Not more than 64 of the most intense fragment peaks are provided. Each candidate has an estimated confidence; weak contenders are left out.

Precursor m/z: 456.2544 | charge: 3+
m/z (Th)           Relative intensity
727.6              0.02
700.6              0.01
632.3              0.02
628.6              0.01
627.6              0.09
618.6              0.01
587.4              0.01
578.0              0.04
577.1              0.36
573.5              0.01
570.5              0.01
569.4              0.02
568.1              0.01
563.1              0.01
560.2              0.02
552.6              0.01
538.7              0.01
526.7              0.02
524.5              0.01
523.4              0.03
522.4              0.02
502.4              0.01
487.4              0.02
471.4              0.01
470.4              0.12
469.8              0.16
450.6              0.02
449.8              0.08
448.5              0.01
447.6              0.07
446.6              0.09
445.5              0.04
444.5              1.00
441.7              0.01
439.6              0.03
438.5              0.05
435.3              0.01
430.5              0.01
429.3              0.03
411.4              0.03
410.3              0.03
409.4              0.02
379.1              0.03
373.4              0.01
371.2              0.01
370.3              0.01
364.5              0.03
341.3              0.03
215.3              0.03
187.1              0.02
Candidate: ITTLPPSFTPHR, highly likely
PTMs: none
Calculated mass: 1365.7405 Da
Mass error: +0.6 ppm
Matched intensity: 24%
Cleavages seen: 4 of 11
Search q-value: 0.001
Protein: 2-oxoglutarate dehydrogenase, mitochondrial (SELMODRAFT_93779, D8RHR0)
Protein positions: 558-569
Organism: Selaginella moellendorffii
Assignments: y3 at 409.4, y8^2 at 469.8, y10^2 at 577.1, y11^2 at 627.6, b2 at 215.3, b4-18 at 411.4

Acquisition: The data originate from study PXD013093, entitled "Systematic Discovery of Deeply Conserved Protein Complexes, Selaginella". The material is from Selaginella moellendorffii. The sample: run type: fraction series; material: green tissue; extract: native protein extract, size exclusion chromatography; fraction: SEC fraction 04. The digestion used trypsin. MS/MS acquired on Orbitrap Fusion Lumos. Fragment tolerance: 0.5 m/z.